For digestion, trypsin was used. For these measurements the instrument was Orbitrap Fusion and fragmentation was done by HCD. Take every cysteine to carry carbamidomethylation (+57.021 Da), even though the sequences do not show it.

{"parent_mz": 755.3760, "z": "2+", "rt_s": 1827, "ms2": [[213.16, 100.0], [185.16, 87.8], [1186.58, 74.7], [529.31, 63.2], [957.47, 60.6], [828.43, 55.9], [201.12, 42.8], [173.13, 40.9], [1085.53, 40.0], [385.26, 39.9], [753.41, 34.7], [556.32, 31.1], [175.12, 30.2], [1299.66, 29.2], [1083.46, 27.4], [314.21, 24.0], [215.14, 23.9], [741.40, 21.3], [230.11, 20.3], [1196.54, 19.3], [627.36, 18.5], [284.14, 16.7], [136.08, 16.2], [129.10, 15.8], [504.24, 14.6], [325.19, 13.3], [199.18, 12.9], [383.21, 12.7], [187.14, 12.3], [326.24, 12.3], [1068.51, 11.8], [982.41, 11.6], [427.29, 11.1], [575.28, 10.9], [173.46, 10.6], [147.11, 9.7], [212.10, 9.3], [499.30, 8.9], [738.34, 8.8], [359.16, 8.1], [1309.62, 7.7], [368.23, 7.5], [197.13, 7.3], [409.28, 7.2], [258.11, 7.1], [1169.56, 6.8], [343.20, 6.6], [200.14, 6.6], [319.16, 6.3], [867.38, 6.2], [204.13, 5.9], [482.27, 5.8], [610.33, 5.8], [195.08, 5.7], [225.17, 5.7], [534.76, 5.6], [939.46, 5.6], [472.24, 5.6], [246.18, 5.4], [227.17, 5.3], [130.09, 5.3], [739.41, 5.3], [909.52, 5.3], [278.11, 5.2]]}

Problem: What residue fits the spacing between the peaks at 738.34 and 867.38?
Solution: It works out to 129.04, which fits glutamate (E) (residue mass 129.04).

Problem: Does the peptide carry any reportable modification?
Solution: No, none.

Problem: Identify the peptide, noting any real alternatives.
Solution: TVLITDEYAGQDGK [almost certain]

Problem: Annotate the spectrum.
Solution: [(147.11, "y1"), (204.13, "y2"), (319.16, "y3"), (504.24, "y5"), (575.28, "y6"), (738.34, "y7"), (867.38, "y8"), (982.41, "y9"), (1083.46, "y10"), (1196.54, "y11"), (1309.62, "y12"), (201.12, "b2"), (314.21, "b3"), (427.29, "b4"), (129.10, "y1-18"), (130.09, "y1-17"), (409.28, "b4-18"), (173.13, "a2"), (326.24, "int(VLI)"), (136.08, "immonium Y")]

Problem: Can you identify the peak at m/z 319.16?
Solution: It is y3 at m/z 319.16: the last 3 residues (DGK), charge 1+.

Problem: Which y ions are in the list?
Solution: y1, y2, y3, y5, y6, y7, y8, y9, y10, y11 and y12.